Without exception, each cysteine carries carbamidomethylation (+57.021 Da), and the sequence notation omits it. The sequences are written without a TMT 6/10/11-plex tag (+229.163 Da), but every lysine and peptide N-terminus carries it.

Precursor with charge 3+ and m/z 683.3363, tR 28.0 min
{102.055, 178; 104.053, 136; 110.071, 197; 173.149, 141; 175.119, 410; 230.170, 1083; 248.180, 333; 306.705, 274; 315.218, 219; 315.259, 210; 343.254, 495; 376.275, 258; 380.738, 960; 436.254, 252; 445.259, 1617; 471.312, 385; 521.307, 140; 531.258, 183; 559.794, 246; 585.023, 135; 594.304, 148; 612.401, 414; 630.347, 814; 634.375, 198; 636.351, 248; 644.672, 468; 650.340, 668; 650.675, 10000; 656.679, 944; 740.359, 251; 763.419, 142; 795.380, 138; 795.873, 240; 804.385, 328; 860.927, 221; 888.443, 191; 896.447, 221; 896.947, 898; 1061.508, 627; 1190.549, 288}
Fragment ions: 102.055: E immonium | 104.053: M immonium | 175.119: y1 | 230.170: tag ion | 306.705: y3-NH3(2+) | 315.218: y3(2+) | 315.259: a1 | 343.254: b1 | 380.738: y4(2+) | 436.254: y5-H2O(2+) | 445.259: y5(2+) | 471.312: b2 | 559.794: y7(2+) | 594.304: y8-H3PO4(2+) | 612.401: y3-NH3 | 634.375: b3 | 650.675: precursor-H3PO4(3+) | 740.359: y10-H3PO4(2+) | 763.419: b4 | 804.385: y11-H3PO4(2+) | 1061.508: b7-H3PO4 | 1190.549: b8-H3PO4
Best candidate: LQYES(ph)NDEMPKR 99%
Mods: phosphorylation on S5
Precursor error: +0.9 ppm
Matched intensity: 75%
Backbone bonds with an ion: 9 of 11
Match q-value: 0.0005
Protein match: Phosphoinositide phospholipase C (plce1, A0A8M9PWG9)
Position in protein: 1597-1608
Order not shown by the fragments: N6-D7, P10-K11

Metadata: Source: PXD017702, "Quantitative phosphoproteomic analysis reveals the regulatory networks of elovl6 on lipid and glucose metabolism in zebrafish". Source organism: Danio rerio. Conditions of this sample: material: liver; extract: IMAC phosphopeptide enrichment; tmt mix: wild type and elovl6 knockout livers. Peptides were produced with trypsin as the protease. Precursors were fragmented using HCD; instrument: Q Exactive Plus.